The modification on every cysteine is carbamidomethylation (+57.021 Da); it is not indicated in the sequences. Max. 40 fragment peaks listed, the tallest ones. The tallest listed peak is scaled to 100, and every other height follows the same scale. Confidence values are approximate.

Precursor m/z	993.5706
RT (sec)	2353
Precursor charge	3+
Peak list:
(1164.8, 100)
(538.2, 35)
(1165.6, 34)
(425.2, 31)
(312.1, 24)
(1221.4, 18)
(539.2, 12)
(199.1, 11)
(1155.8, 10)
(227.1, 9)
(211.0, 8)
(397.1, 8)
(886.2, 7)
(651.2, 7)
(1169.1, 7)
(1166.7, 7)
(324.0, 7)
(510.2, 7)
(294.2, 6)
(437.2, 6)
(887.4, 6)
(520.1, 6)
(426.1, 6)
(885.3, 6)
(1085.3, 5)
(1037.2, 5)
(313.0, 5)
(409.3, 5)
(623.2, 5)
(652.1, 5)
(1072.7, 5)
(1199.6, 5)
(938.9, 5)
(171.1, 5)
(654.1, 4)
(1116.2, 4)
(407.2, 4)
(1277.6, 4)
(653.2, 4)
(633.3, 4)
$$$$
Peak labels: 1164.8: y21^2+, 538.2: b5, 425.2: b4, 312.1: b3, 1221.4: y22^2+, 539.2: b5 iso1, 199.1: b2, 1155.8: y21-18^2+ or y21-17^2+, 397.1: a4, 651.2: b6, 294.2: b3-18, 520.1: b5-18, 426.1: b4 iso1, 1085.3: y9, 1037.2: y18^2+, 623.2: a6, 1072.7: y19^2+, 1199.6: y10, 171.1: a2, 1116.2: y20^2+, 407.2: b4-18, 1277.6: y23^2+, 633.3: b6-18
Leading candidate: TPIIIIPSANTSLITMLNAKDILQELR (90%)
Modifications: none
Mass error: +0.5 ppm
Matched intensity: 71%
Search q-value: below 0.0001
Source protein: Hyrax (hyx, Q9VHI1)
Residues: 378-404
Residues the ladder does not order: T1-P2, N10-L17, A19-R27

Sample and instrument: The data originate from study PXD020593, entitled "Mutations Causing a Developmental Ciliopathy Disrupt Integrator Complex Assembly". The study covers Drosophila melanogaster and Homo sapiens. The sample: strain: S2. The sample was digested using trypsin. The instrument was Orbitrap Fusion. The fragment scans are low resolution (about ±0.5 m/z).